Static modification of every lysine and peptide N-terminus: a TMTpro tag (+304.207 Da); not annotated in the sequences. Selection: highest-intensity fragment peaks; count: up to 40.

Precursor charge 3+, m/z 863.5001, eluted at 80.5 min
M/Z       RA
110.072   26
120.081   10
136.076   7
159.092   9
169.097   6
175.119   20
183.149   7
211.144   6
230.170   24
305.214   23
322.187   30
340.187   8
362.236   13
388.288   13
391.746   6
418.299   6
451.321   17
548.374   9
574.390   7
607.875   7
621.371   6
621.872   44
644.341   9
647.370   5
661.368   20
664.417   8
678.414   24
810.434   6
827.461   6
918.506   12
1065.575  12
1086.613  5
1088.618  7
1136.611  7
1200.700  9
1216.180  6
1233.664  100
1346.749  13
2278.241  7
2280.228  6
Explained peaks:
175.12	y1
322.19	y2
661.37	y5
918.51	y8
1065.58	y9
1136.61	y10
1233.66	y11
1346.75	y12
362.24	b1
647.37	b4
810.43	b5
621.87	b6^2
678.41	b7^2
644.34	y5-NH3
169.10	int. PA
183.15	int. IP-CO
211.14	int. IP
340.19	int. PIE
120.08	imm. F
136.08	imm. Y
305.21	tag ion
Leading candidate: GPSTYKIPAFGSIPIEFR
Conf.: 99%
Not ruled out: none
Mods: only the fixed ones
Precursor mass error: +4.8 ppm
Intensity explained: 67%
Bond coverage: 11 of 17
Protein: Xanthine dehydrogenase/oxidase (Xdh, Q00519)
Protein positions: 1226-1243
Organism: Mus musculus
Order not shown by the fragments: P2-T4, G11-I13, P14-E16

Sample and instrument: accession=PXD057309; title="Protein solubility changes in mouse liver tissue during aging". Source organism: Mus musculus. Experimental condition: run type: fraction series; material: liver; fraction: 15. Proteolysis: trypsin. The spectra come from Orbitrap Exploris 480, and fragmentation was by HCD.